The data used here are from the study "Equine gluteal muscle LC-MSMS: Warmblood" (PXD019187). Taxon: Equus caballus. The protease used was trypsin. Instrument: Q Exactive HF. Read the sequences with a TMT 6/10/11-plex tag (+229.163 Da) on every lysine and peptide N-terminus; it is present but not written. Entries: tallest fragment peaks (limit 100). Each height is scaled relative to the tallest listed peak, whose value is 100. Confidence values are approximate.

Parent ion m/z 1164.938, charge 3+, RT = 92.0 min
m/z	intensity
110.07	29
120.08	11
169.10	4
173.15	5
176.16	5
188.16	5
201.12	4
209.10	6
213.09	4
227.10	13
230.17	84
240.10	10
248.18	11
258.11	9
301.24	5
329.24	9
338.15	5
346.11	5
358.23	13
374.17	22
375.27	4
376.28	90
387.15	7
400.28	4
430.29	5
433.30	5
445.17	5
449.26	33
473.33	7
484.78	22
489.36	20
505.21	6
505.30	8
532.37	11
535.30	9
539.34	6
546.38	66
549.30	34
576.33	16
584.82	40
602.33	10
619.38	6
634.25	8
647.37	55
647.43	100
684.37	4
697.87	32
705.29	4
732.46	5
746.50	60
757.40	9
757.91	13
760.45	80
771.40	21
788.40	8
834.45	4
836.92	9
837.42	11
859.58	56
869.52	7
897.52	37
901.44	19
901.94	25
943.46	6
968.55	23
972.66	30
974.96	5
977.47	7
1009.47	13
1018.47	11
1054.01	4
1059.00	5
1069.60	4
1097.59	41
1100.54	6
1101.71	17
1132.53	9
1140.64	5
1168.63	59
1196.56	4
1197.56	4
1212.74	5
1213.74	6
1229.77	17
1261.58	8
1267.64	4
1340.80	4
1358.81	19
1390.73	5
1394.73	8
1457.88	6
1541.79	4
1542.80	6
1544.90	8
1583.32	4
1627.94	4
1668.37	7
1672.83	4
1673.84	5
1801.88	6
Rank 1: QFAAIHAEAPEFMEM[Oxidation]SVEQEILVTGIK [firm, 99%]
PTMs: oxidation on M15 | Explained intensity: 87% | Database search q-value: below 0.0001
Assignments: immonium H at 110.07; immonium F at 120.08; AP internal at 169.10; VT internal at 201.12; HA internal at 209.10; PE internal at 227.10; tag ion at 230.17; EQ-H2O internal at 240.10; EQ internal at 258.11; HAE internal at 338.15; b1 at 358.23; PEF internal at 374.17; y1 at 376.28; EQE internal at 387.15; b6++ at 449.26; b7++ at 484.78; y2 at 489.36; PEFM internal at 505.21; b2 at 505.30; y3 at 546.38; b8++ at 549.30; b3 at 576.33; b9++ at 584.82; a4 at 619.38; PEFME internal at 634.25; b4 at 647.37; y4 at 647.43; b11++ at 697.87; a5 at 732.46; y5 at 746.50; b5 at 760.45; b12++ at 771.40; b13++ at 836.92; b13++ 13C at 837.42; y6 at 859.58; a6 at 869.52; b6 at 897.52; b14++ at 901.44; b14++ 13C at 901.94; b7 at 968.55; y7 at 972.66; b15++ at 974.96; b16-H2O++ at 1009.47; b16++ at 1018.47; b17-H2O++ at 1059.00; a8 at 1069.60; b8 at 1097.59; y8 at 1101.71; b18++ at 1132.53; a9 at 1140.64; b9 at 1168.63; b19++ at 1196.56; y9-NH3 at 1212.74; y9-NH3 13C at 1213.74; y9 at 1229.77; y10-H2O at 1340.80; y10 at 1358.81; b11 at 1394.73; y11 at 1457.88; b12 at 1541.79; b12 13C at 1542.80; y12 at 1544.90; y13-CH4SO at 1627.94; b13 at 1672.83; b13 13C at 1673.84; b14 at 1801.88